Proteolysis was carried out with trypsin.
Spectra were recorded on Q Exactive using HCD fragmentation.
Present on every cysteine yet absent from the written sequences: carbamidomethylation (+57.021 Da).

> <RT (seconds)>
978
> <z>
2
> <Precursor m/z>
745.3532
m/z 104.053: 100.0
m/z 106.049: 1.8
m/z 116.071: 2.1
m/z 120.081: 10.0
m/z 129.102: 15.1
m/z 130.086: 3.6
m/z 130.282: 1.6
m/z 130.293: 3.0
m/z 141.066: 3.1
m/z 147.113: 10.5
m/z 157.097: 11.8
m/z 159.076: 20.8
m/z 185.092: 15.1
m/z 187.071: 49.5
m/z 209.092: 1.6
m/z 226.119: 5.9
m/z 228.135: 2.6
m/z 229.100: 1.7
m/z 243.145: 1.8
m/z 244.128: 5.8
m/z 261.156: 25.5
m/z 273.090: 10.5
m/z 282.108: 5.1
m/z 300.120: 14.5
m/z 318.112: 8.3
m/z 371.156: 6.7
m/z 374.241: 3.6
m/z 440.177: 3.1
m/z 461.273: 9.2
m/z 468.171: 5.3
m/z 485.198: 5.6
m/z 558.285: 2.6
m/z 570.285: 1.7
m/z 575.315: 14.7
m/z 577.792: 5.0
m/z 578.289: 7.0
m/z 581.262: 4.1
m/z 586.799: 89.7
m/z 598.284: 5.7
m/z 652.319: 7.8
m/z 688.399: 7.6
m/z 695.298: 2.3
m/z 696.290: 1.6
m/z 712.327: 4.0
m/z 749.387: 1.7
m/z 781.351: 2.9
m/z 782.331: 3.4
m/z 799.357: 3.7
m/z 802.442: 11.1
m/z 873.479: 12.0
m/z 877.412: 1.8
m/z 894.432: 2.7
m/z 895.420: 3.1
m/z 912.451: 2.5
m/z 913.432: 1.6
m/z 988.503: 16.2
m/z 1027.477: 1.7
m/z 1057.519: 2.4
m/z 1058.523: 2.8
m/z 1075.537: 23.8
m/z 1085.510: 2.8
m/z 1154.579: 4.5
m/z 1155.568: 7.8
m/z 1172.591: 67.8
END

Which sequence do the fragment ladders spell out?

Precursor m/z 745.3532 at 2+ works out to 1488.692 Da neutral mass.

Reading from the C-terminal end, the y series starts at water plus a proton (19.018):
y1 147.113: +128.095 = K
y2 261.156: +114.043 = N
y3 374.241: +113.085 = L/I
y4 461.273: +87.032 = S
y5 575.315: +114.042 = N
y6 688.399: +113.084 = L/I
y7 802.442: +114.043 = N
y8 873.479: +71.037 = A
y9 988.503: +115.024 = D
y10 1075.537: +87.034 = S
y11 1172.591: +97.054 = P
Gap from the last y ion to MH+: 317.11 = a gap consistent with M + W

For the b series, read from the N-terminus and start from a proton (1.007):
b(n) 187.071: +186.064 = a gap consistent with W, or A + D, or E + G
b(n) 318.112: +131.041 = M

These singly charged ions give only part of the sequence: [186.064 Da]MPSDANLNSLNK. L is written for L/I.

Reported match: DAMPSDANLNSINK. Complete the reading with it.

The gap of 186.064 is DA, calculated 186.064.
Total: 1488.688 Da calculated, 1488.692 Da from the precursor.

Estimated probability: 99%
Interpreted peaks:
104.053 M immonium
129.102 y1-H2O
130.086 y1-NH3
147.113 y1
157.097 internal PS-CO
159.076 a2
185.092 internal PS
187.071 b2
228.135 internal NL
229.100 internal MP
243.145 y2-H2O
244.128 y2-NH3
261.156 y2
282.108 internal PSD-H2O
300.120 internal PSD
318.112 b3
371.156 internal PSDA
374.241 y3
461.273 y4
485.198 internal PSDAN
558.285 y5-NH3
575.315 y5
577.792 y11-H2O++
578.289 y11-NH3++
586.799 y11++
598.284 internal PSDANL
652.319 y12++
688.399 y6
802.442 y7
873.479 y8
988.503 y9
1057.519 y10-H2O
1058.523 y10-H2O isotope
1075.537 y10
1154.579 y11-H2O
1155.568 y11-NH3
1172.591 y11